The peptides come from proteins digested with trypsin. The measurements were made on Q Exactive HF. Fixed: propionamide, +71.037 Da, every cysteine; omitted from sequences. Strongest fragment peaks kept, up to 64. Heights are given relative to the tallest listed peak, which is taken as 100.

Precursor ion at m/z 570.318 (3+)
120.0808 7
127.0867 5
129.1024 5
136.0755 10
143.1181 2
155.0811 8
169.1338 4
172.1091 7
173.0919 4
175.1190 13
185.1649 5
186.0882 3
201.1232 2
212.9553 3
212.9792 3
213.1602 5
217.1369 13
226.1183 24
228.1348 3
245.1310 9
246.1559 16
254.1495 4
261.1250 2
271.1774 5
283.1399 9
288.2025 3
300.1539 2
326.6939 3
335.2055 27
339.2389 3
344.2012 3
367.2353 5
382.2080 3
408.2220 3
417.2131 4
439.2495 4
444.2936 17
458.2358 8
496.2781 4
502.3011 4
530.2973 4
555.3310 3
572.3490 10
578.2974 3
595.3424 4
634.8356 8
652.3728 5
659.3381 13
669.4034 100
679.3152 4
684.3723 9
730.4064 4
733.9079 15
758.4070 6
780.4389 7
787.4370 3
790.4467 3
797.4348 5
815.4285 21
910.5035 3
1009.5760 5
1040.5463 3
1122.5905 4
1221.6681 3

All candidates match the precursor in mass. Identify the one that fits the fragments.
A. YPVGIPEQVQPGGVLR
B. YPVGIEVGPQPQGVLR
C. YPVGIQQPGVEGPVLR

Option: B; peptide: YPVGIEVGPQPQGVLR.

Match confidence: 99%
Marked peaks: 127.09 int GP-CO; 136.08 imm. Y; 155.08 int GP; 175.12 y1; 185.16 int VL-CO; 186.09 int QG; 213.16 int VL; 226.12 int PQ; 254.15 int PVG; 261.13 b2; 271.18 y2-NH3; 283.14 int GPQ; 288.20 y2; 300.15 int GIE; 326.69 y6-NH3 2+; 335.21 y6 2+; 367.24 int PVGI; 382.21 int VGPQ; 417.21 b4; 439.25 y8-NH3 2+; 444.29 y4; 496.28 int PVGIE; 502.30 a5; 530.30 b5; 572.35 y5; 595.34 int PVGIEV; 652.37 y6-NH3; 659.34 b6; 669.40 y6; 758.41 b7; 780.44 y7-NH3; 787.44 a8; 815.43 b8; 1040.55 b10